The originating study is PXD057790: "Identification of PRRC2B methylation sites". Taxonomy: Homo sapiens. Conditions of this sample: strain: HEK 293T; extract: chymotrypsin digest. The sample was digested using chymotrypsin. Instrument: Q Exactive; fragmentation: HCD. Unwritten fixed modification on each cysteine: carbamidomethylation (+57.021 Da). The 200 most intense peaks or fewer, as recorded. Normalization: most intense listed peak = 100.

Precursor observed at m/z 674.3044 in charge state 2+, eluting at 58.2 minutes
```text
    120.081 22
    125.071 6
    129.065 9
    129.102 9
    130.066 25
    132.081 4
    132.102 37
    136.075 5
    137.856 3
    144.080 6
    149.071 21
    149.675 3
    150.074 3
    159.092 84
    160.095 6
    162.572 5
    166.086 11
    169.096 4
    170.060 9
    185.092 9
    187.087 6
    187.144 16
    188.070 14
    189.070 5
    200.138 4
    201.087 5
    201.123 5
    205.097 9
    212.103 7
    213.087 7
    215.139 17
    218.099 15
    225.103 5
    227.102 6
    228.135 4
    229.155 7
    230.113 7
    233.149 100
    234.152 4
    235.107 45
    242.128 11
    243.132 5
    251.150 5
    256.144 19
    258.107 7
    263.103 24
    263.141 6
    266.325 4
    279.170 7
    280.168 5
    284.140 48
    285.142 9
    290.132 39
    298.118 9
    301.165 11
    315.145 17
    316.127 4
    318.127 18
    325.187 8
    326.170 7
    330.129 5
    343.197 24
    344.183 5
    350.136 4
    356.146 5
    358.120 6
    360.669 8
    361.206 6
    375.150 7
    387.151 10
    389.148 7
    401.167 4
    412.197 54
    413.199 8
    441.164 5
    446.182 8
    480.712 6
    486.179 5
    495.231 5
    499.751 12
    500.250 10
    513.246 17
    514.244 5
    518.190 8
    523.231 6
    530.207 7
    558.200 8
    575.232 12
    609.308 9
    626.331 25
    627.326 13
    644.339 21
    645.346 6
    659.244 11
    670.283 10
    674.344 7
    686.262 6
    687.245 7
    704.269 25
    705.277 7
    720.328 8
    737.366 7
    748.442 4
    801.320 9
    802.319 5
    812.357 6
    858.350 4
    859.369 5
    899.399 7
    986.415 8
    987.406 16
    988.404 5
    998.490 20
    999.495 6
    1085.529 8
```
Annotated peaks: 132.102 (y1); 159.092 (imm(W)); 160.095 (imm(W) 13C); 215.139 (y2-18); 233.149 (y2); 234.152 (y2 13C); 258.107 (int. GAE); 290.132 (a2); 318.127 (b2); 330.129 (int. AEE); 343.197 (y3-18); 344.183 (y3-17); 356.146 (int. EEP); 361.206 (y3); 375.150 (b3); 387.151 (int. GAEE); 389.148 (int. MGAE); 412.197 (int. PWQ); 413.199 (int. PWQ 13C); 446.182 (b4); 513.246 (int. PWQT); 575.232 (b5); 626.331 (y5-18); 644.339 (y5); 645.346 (y5 13C); 686.262 (b6-18); 704.269 (b6); 705.277 (b6 13C); 801.320 (b7); 802.319 (b7 13C); 987.406 (b8); 988.404 (b8 13C)
Possible peptides:
- WMGAEEPWQTL (near certain, 99%)
Precursor mass error: -1.7 ppm; Backbone bonds with an ion: 9 of 10; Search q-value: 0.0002; Protein match: DNA-directed RNA polymerase, mitochondrial (POLRMT, O00411); Species: Homo sapiens